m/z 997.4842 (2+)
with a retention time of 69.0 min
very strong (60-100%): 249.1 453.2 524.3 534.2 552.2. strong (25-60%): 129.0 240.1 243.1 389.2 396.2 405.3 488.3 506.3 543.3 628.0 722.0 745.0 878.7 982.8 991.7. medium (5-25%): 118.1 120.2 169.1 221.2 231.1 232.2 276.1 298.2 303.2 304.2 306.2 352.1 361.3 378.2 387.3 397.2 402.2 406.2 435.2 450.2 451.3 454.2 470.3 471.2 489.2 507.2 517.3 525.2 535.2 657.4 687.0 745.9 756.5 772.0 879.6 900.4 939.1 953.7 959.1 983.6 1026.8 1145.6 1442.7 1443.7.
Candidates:
1) M(+15.99)TFGVPAEPYEVNPAVEK [0.99]
PTMs: oxidation on M1
Formula: C90H136N20O29S
Calculated monoisotopic mass: 1992.9503 Da
Precursor error: +1.8 ppm
Intensity explained: 47%
Backbone bonds with an ion: 9 of 17
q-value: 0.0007
Neutral mass: 1992.954 Da
Identified fragments:
  129.0 y1-H2O
  221.2 a2
  231.1 b2-H2O
  249.1 b2
  276.1 y2
  378.2 b3-H2O
  396.2 b3
  397.2 b3 M+1
  435.2 b4-H2O
  453.2 b4
  454.2 b4 M+1
  524.3 a5
  534.2 b5-H2O
  535.2 b5-H2O M+1
  543.3 y5
  552.2 b5
  657.4 y6
  722.0 y13 2+
  756.5 y7
  1145.6 y10
  1442.7 y13
  1443.7 y13 M+1

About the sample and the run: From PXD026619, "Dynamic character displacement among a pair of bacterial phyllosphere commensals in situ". Organisms in this study: Rhizobium sp. Leaf68 and Sphingomonas sp. Leaf257. Peptides were produced with trypsin as the protease. Run on Orbitrap Fusion, fragmented with HCD. Fragment tolerance: 0.5 m/z.